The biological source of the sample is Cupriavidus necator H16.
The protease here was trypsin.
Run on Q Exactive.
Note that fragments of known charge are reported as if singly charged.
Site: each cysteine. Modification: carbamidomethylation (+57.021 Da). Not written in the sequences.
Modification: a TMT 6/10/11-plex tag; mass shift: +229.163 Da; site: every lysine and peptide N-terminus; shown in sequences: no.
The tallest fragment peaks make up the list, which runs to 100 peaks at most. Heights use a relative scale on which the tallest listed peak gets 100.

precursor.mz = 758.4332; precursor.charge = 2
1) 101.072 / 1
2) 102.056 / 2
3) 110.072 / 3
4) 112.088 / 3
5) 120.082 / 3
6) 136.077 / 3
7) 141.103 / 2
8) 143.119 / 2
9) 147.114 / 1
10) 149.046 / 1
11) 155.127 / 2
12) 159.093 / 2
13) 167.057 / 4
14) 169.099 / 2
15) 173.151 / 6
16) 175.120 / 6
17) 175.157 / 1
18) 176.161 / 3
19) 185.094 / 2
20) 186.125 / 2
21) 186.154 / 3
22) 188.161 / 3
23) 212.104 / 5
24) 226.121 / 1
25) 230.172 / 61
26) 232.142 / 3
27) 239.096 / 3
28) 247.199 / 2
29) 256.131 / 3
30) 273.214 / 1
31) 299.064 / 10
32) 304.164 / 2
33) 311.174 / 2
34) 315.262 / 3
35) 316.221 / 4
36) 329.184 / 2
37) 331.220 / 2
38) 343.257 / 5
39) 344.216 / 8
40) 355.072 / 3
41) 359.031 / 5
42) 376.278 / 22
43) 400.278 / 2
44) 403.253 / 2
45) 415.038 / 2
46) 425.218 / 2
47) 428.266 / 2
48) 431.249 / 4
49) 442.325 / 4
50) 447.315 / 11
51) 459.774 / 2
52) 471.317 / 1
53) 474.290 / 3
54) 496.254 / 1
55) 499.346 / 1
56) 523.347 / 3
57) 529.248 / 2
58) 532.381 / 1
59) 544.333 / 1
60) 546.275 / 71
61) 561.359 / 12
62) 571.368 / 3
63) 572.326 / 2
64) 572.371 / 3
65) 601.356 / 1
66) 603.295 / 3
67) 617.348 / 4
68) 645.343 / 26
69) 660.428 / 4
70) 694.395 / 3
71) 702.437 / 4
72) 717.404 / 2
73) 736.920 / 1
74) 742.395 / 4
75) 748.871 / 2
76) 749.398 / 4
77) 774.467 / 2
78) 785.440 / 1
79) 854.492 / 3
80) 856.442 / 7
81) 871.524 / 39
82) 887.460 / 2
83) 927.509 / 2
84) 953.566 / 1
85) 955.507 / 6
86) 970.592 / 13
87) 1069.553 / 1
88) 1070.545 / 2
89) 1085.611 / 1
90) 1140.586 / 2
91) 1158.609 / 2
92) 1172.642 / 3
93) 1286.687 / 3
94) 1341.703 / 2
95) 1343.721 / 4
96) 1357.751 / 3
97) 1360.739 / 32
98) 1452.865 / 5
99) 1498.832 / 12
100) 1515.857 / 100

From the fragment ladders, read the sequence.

In neutral form, the 2+ precursor at m/z 758.4332 has a mass of 1514.852 Da.

We read the y series from the C-terminus, starting from water plus a proton (19.018):
y1 376.278: +357.260 = K(+229.16)
y2 447.315: +71.037 = A
y3 561.359: +114.044 = N
y4 660.428: +99.069 = V
y5 774.467: +114.039 = N
y6 871.524: +97.057 = P
y7 970.592: +99.068 = V
y8 1085.611: +115.019 = D
y9 1172.642: +87.031 = S
How far from the last y ion to MH+? 343.22 = N with the terminal +229.16

Reading the b ions from the N-terminus, with a proton (1.007) as the start:
b1 344.216: +343.209 = N with the terminal +229.16
b2 431.249: +87.033 = S
b3 546.275: +115.026 = D
b4 645.343: +99.068 = V
b5 742.395: +97.052 = P
b6 856.442: +114.047 = N
b7 955.507: +99.065 = V
b8 1069.553: +114.046 = N
b9 1140.586: +71.033 = A
Spacing between the final b ion and MH+ minus water: 357.26 = K(+229.16)

The peptide NSDVPNVNAK is the match, with a theoretical mass of 1514.846 Da.

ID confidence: 99%
What each peak is: 230.172: whole tag; 311.174: int. VPN; 316.221: a(1); 344.216: b(1); 376.278: y(1); 403.253: a(2); 425.218: int. PNVN; 431.249: b(2); 447.315: y(2); 496.254: int. PNVNA; 529.248: b(3)-NH3; 544.333: y(3)-NH3; 546.275: b(3); 561.359: y(3); 617.348: a(4); 645.343: b(4); 660.428: y(4); 742.395: b(5); 774.467: y(5); 854.492: y(6)-NH3; 856.442: b(6); 871.524: y(6); 927.509: a(7); 953.566: y(7)-NH3; 955.507: b(7); 970.592: y(7); 1069.553: b(8); 1085.611: y(8); 1140.586: b(9); 1172.642: y(9); 1515.857: parent